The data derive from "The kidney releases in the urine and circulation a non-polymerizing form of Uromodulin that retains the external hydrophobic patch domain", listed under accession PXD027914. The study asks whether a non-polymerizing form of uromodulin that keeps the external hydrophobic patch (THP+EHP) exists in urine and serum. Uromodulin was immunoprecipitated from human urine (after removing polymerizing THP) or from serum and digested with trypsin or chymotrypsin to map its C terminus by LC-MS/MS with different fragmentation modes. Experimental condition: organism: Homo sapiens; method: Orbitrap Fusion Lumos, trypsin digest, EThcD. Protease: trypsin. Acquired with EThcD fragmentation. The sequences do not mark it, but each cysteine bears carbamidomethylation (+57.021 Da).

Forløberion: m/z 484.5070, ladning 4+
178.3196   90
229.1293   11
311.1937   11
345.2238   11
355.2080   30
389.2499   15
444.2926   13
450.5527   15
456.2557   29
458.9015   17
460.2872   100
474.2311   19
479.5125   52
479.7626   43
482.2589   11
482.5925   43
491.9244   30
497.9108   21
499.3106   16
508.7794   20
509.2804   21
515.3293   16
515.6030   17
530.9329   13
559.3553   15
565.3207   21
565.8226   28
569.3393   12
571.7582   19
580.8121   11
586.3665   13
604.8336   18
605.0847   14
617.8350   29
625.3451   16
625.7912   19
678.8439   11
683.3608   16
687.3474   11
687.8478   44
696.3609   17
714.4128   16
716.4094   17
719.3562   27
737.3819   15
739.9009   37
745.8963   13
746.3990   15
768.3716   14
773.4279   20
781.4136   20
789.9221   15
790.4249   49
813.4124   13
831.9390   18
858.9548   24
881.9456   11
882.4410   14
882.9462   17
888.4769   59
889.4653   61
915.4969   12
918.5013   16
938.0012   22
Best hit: RHTGPSDALDAEVAAVIGR
Confidence in the match: 0.50
Next best: RHTGPSDALDAEVAAVLGR, 0.50
These differ only by I and L, which have the same mass.
Neutral mass: 1933.999 Da
Ion assignments under the best match:
  311.1937 c2
  345.2238 y3
  444.2926 y4
  450.5527 b13^3
  474.2311 b14^3
  497.9108 b15^3
  499.3106 z5
  515.3293 y5
  530.9329 b16^3
  569.3393 y6-NH3
  586.3665 y6
  625.7912 b12^2
  719.3562 c14^2
  768.3716 c7
  813.4124 z17^2
  881.9456 z18^2
  882.4410 z18^2 iso1
  882.9462 z18^2 iso2
  889.4653 c18^2